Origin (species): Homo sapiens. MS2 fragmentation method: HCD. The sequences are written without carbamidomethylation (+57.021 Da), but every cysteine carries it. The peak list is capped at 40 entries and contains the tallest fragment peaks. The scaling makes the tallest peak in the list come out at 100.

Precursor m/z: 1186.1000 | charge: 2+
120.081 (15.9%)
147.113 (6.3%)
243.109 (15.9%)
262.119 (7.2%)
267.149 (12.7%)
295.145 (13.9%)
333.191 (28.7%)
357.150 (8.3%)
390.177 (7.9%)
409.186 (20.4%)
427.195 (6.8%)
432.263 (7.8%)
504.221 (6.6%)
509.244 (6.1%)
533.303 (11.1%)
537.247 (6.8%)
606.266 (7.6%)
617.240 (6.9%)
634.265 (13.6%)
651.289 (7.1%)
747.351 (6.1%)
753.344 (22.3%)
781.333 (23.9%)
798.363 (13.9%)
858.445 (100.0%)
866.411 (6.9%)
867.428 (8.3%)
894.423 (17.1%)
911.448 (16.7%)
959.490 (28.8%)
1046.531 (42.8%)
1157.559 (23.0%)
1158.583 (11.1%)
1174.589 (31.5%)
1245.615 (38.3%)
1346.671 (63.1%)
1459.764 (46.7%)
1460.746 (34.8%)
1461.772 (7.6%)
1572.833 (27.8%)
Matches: {"FFNQNFLLTAQSTPNNTVWK with an M+1 precursor": "highly likely, 90%"}
Calculated monoisotopic mass: 2369.1804 Da
Intensity explained: 85%
Source protein: NTF2-related export protein 2 (NXT2, Q9NPJ8)
Protein positions: 109-128
Precursor neutral mass: 2370.185 Da (M+1 peak)
Residues the ladder does not order: P14-N16
Annotation:
* 120.081 = F immonium
* 147.113 = y(1)
* 243.109 = NQ internal
* 262.119 = FN internal
* 267.149 = a(2)
* 295.145 = b(2)
* 333.191 = y(2)
* 357.150 = NQN internal
* 390.177 = FNQ internal
* 409.186 = b(3)
* 427.195 = TPNN internal
* 432.263 = y(3)
* 504.221 = FNQN internal
* 533.303 = y(4)
* 537.247 = b(4)
* 634.265 = b(5)-NH3
* 651.289 = b(5)
* 781.333 = b(6)-NH3
* 798.363 = b(6)
* 858.445 = y(7)
* 894.423 = b(7)-NH3
* 911.448 = b(7)
* 959.490 = y(8)
* 1046.531 = y(9)
* 1157.559 = y(10)-NH3
* 1174.589 = y(10)
* 1245.615 = y(11)
* 1346.671 = y(12)
* 1459.764 = y(13)
* 1572.833 = y(14)